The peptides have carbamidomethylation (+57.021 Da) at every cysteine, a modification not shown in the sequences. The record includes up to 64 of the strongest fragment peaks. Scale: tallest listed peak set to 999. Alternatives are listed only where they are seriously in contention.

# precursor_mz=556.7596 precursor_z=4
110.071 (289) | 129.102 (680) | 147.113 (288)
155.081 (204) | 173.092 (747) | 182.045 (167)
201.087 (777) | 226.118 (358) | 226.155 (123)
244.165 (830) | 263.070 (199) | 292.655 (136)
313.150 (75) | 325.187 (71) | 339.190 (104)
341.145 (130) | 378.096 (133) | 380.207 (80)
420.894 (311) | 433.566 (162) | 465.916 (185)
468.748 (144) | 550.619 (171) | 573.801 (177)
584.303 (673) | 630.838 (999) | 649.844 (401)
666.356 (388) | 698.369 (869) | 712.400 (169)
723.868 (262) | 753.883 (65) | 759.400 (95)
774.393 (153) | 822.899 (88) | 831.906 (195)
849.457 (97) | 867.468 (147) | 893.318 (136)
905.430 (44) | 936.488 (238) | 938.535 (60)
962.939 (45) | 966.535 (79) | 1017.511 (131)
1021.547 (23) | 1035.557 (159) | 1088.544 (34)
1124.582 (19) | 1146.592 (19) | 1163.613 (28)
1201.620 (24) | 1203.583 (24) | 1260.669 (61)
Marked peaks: y1+ 147.113, y2+ 244.165, y6+ 584.303, y6++ 292.655, y7+ 712.400, y8+ 849.457, y9+ 936.488, y9++ 468.748, y10+ 1035.557, y11+ 1163.613, y12+ 1260.669, y12++ 630.838, y12+++ 420.894, y13++ 666.356, y14++ 723.868, y15++ 774.393, y16++ 831.906, y17++ 905.430, y18++ 962.939, b2+ 201.087, b8+ 893.318, y1-H2O+ 129.102, y2-H2O+ 226.155, y11-NH3+ 1146.592, y11-NH3++ 573.801, y16-H2O++ 822.899, a2+ 173.092, int(PG) 155.081, int(PQ) 226.118, int(DM(ox)) 263.070, int(PQV) 325.187, int(PGGE) 341.145, int(DM(ox)D) 378.096, imm(H) 110.071
Ranking:
1) AEVDM(ox)DTDAPQVSHKPGGEPK, near certain, 99%
Calculated monoisotopic mass: 2223.0114 Da | Matched intensity: 76% | Protein match: Cytoplasmic dynein 1 heavy chain 1 (DYNC1H1, Q14204) | Location: 934-954 | Neutral mass: 2223.009 Da | Residues the ladder does not order: A1-E2, P16-E19

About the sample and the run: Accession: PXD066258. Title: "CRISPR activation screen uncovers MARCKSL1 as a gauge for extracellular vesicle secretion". Organism of origin: Homo sapiens. The study asks how cells balance plasma membrane budding and late endosome fusion in extracellular vesicle release, following up a CRISPRa screen that identified MARCKSL1 as a regulator of CD63 surface display. These runs are gel bands from TurboID proximity biotinylation pull-downs used to find MARCKSL1 interaction partners in human cells. Proteins were proteolysed with trypsin. Fragmentation: HCD.